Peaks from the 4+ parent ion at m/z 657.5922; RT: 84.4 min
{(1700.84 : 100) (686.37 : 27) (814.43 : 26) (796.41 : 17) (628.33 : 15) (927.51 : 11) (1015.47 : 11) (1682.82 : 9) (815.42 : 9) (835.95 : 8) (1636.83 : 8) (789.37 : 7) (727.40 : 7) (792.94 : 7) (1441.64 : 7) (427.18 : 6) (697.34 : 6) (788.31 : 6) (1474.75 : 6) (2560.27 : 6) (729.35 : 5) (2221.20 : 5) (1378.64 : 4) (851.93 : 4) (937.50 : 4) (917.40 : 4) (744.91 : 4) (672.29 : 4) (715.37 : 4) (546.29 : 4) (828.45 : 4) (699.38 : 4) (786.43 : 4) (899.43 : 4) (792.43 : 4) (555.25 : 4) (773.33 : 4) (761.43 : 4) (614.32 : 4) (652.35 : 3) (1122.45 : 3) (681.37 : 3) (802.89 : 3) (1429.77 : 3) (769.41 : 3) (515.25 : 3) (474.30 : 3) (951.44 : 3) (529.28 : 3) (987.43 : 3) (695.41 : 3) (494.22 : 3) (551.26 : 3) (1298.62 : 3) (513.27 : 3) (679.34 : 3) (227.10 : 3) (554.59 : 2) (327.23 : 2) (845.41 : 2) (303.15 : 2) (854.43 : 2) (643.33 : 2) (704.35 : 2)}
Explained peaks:
ion	m/z
y15	1700.84
y6	686.37
b8	814.43
b8-H2O	796.41
b6	628.33
b9	927.51
y15-H2O	1682.82
y15-CH4SO	1636.83
b7	727.40
internal PDVD	427.18
y13	1474.75
a8	786.43
y4	474.30
y12-H2O^2	679.34
Peptide call: LKGDVDVSLPEVEGEM[Oxidation]KVPDVDIK
Confidence in the match: fairly high
Other possibilities: none found
Elemental formula: C114H191N27O41S
Calculated mass: 2626.3412 Da
Precursor mass error: -0.6 ppm
Matched intensity: 54%
Bonds covered: 7 of 23
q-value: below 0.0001
Source protein: Neuroblast differentiation-associated protein AHNAK (AHNAK, Q09666)
Residues: 1337-1360
Taxon: Homo sapiens
Measured neutral mass: 2626.340 Da
Order not shown by the fragments: L1-D6, P10-E11, V12-V18, P19-D20, V21-K24

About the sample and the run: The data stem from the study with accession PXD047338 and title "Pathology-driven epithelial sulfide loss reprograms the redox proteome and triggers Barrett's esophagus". This one is from Homo sapiens. Conditions of this sample: material: esophageal biopsy. Proteolysis was carried out with trypsin. The measurements were made on timsTOF Pro 2.